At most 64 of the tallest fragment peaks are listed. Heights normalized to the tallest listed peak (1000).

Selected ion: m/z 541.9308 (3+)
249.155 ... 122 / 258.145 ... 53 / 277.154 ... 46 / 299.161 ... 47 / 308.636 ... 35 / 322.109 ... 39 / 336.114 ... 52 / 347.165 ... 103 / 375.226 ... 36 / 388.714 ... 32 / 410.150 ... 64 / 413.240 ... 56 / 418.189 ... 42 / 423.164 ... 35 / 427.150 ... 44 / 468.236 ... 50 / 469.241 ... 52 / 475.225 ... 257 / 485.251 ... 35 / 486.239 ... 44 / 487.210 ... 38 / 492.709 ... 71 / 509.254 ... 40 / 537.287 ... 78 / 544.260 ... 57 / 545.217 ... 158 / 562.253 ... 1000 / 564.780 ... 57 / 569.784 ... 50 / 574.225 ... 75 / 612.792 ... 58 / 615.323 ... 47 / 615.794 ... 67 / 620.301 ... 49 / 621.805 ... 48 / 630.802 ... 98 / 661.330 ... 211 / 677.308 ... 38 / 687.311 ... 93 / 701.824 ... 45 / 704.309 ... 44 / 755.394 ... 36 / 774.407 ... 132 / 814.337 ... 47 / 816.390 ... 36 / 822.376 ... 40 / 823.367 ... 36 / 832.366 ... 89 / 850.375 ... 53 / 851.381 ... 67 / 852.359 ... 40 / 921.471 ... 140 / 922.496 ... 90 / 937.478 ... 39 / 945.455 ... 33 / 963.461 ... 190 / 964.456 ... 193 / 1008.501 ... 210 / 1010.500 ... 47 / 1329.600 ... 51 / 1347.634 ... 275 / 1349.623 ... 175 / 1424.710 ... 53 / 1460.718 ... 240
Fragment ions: y3 347.165, y4 475.225, y5 562.253, y6 661.330, y7 774.407, y8 921.471, y9 1008.501, y11²⁺ 630.802, y12 1347.634, y13 1460.718, b2 277.154, b5²⁺ 308.636, b7 850.375, b8 963.461, y10-NH3²⁺ 564.780, y11-H2O²⁺ 621.805, y12-H2O 1329.600, b7-H2O 832.366, b8-H2O 945.455, a2 249.155, a7 822.376, internal HSFL 485.251, b8 isotope 964.456
Proposed sequence: YLSDHSFLVSQGDR, very strong
Modifications: none; Calculated mass: 1622.7689 Da; Precursor mass error: +1.0 ppm; Share of listed intensity explained: 61%; Protein match: von Willebrand factor (VWF, P04275); Taxon: Homo sapiens; Measured neutral mass: 1622.771 Da; Residues whose order the peaks leave open: D4-H5, G12-R14

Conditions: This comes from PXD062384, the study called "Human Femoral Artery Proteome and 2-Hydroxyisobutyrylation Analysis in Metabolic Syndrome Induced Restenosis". The sample is from Homo sapiens. Digested with trypsin. MS used: timsTOF Pro. Note that fragments of known charge are reported as if singly charged.